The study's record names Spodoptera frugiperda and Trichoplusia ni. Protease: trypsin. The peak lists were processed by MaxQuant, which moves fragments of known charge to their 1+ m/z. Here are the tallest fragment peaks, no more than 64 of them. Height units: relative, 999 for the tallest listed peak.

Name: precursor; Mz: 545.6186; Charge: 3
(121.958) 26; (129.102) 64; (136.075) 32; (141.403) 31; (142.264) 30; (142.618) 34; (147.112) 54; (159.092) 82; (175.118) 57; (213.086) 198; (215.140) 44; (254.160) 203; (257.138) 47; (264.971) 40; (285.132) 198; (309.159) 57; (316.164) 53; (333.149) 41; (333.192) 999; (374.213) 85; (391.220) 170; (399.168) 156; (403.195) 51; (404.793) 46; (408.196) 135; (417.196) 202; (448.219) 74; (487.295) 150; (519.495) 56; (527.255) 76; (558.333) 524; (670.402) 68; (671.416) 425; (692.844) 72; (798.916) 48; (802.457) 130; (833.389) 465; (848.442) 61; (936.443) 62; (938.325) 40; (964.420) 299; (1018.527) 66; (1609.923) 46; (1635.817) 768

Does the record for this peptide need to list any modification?
None.

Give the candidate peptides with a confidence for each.
RPHPESEMLALQAR (confidence 0.99)

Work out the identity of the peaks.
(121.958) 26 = unknown; (129.102) 64 = unknown; (136.075) 32 = unknown; (141.403) 31 = unknown; (142.264) 30 = unknown; (142.618) 34 = unknown; (147.112) 54 = unknown; (159.092) 82 = unknown; (175.118) 57 = y1+; (213.086) 198 = unknown; (215.140) 44 = unknown; (254.160) 203 = b2+; (257.138) 47 = unknown; (264.971) 40 = unknown; (285.132) 198 = unknown; (309.159) 57 = b5++; (316.164) 53 = unknown; (333.149) 41 = unknown; (333.192) 999 = unknown; (374.213) 85 = y3+; (391.220) 170 = b3+; (399.168) 156 = unknown; (403.195) 51 = unknown; (404.793) 46 = unknown; (408.196) 135 = b7-H2O++; (417.196) 202 = b7++; (448.219) 74 = unknown; (487.295) 150 = y4+; (519.495) 56 = unknown; (527.255) 76 = unknown; (558.333) 524 = y5+; (670.402) 68 = unknown; (671.416) 425 = y6+; (692.844) 72 = unknown; (798.916) 48 = unknown; (802.457) 130 = y7+; (833.389) 465 = b7+; (848.442) 61 = unknown; (936.443) 62 = unknown; (938.325) 40 = unknown; (964.420) 299 = b8+; (1018.527) 66 = y9+; (1609.923) 46 = unknown; (1635.817) 768 = unknown